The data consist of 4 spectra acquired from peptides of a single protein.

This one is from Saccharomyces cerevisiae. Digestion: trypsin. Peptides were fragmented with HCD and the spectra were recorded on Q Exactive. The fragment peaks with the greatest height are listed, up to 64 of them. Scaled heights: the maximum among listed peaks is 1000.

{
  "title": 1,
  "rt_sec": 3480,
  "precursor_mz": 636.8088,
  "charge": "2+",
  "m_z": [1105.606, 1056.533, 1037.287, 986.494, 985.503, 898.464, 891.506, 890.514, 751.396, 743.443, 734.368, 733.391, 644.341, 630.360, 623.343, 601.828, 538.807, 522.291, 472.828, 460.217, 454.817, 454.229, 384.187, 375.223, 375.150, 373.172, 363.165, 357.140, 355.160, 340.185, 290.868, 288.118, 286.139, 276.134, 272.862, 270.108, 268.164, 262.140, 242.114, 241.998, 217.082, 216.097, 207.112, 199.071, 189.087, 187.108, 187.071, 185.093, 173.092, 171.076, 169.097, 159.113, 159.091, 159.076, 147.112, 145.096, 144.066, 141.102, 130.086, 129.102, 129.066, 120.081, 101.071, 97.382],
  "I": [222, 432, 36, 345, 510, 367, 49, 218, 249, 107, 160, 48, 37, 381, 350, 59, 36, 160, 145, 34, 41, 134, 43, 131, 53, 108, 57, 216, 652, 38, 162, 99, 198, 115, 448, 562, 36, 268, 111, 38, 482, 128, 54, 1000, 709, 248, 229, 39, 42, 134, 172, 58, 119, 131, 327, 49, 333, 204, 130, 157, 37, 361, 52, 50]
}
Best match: DTASFQTFLDK (0.99)
Interpreted peaks: 101.071 imm Q; 120.081 imm F; 129.102 y1-H2O; 130.086 y1-NH3; 145.096 int TA-CO; 147.112 y1; 159.076 int AS; 173.092 int TA; 189.087 a2; 199.071 b2-H2O; 217.082 b2; 262.140 y2; 270.108 b3-H2O; 276.134 int FQ; 288.118 b3; 357.140 b4-H2O; 363.165 int SFQ; 375.150 b4; 375.223 y3; 522.291 y4; 623.343 y5; 733.391 y6-H2O; 734.368 y6-NH3; 751.396 y6; 898.464 y7; 985.503 y8; 1056.533 y9

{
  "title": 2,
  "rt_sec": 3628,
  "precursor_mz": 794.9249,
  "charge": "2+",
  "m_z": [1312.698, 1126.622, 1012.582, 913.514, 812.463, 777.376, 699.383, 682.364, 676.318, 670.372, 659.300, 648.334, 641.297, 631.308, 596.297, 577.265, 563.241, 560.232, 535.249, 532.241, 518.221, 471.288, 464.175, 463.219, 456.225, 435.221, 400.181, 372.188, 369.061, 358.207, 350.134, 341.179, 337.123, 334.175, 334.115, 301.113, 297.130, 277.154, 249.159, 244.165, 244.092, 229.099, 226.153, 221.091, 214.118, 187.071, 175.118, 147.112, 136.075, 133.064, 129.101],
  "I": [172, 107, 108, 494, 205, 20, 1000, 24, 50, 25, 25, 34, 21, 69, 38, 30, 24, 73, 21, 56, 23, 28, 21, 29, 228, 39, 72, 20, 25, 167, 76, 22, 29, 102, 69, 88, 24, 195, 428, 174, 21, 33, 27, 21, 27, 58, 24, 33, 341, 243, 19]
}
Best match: LYGENVTIPMLNPK (0.99)
Interpreted peaks: 129.101 y1-H2O; 136.075 imm Y; 147.112 y1; 187.071 int GE; 214.118 int NV; 221.091 int YG; 226.153 y2-H2O; 229.099 int PM; 244.092 int EN; 244.165 y2; 249.159 a2; 277.154 b2; 301.113 int GEN; 334.175 b3; 341.179 y3-NH3; 350.134 int YGE; 358.207 y3; 400.181 int GENV; 435.221 a4; 456.225 int PMLN; 463.219 b4; 464.175 int YGEN; 471.288 y4; 560.232 b5-NH3; 577.265 b5; 648.334 y12-NH3++; 659.300 b6-NH3; 682.364 y6-NH3; 699.383 y6; 777.376 b7; 812.463 y7; 913.514 y8; 1012.582 y9; 1126.622 y10; 1312.698 y12

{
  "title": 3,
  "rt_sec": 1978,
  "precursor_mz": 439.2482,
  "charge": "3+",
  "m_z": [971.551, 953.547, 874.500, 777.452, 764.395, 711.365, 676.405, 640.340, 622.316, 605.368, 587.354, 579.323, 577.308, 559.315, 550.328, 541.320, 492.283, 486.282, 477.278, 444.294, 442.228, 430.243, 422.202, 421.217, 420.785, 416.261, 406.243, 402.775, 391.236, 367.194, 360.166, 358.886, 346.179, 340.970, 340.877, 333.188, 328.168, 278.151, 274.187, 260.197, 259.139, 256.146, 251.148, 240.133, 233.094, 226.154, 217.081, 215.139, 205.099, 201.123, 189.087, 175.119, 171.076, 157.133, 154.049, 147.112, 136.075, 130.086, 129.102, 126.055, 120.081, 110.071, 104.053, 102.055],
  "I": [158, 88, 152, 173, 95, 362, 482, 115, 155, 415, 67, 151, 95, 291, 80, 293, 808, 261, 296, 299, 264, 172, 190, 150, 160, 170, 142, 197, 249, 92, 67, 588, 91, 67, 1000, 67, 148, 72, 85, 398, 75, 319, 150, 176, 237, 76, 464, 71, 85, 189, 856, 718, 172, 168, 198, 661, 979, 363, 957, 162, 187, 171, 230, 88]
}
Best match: SEKPPTALTMIK (0.99)
Interpreted peaks: 102.055 imm E; 104.053 imm M; 129.102 y1-H2O; 130.086 y1-NH3; 147.112 y1; 189.087 a2; 205.099 int TM-CO; 215.139 int LT; 217.081 b2; 226.154 int KP; 233.094 int TM; 260.197 y2; 328.168 int LTM-H2O; 346.179 int LTM; 367.194 int PPTA; 391.236 y3; 442.228 b4; 477.278 y9-H2O++; 486.282 y9++; 492.283 y4; 541.320 y10-H2O++; 550.328 y10++; 587.354 y5-H2O; 605.368 y5; 622.316 b6-H2O; 676.405 y6; 711.365 b7; 777.452 y7; 874.500 y8; 953.547 y9-H2O; 971.551 y9

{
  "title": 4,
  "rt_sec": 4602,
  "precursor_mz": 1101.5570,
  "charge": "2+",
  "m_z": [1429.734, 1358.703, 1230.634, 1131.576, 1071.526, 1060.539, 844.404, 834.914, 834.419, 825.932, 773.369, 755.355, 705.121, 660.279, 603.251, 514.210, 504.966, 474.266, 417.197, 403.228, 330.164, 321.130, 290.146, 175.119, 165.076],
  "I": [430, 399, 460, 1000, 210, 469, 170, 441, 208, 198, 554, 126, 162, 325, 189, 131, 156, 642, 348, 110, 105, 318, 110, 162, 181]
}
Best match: [Acetyl]-SSLSDQLAQVASNNATVALDR (0.99)
Interpreted peaks: 175.119 y1; 290.146 y2; 330.164 b3; 403.228 y3; 417.197 b4; 474.266 y4; 514.210 b5-H2O; 660.279 b6; 755.355 b7-H2O; 773.369 b7; 844.404 b8; 1060.539 y10; 1071.526 b10; 1131.576 y11; 1230.634 y12; 1358.703 y13; 1429.734 y14

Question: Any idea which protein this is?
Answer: U3 small nucleolar RNA-associated protein 10 (UTP10, P42945).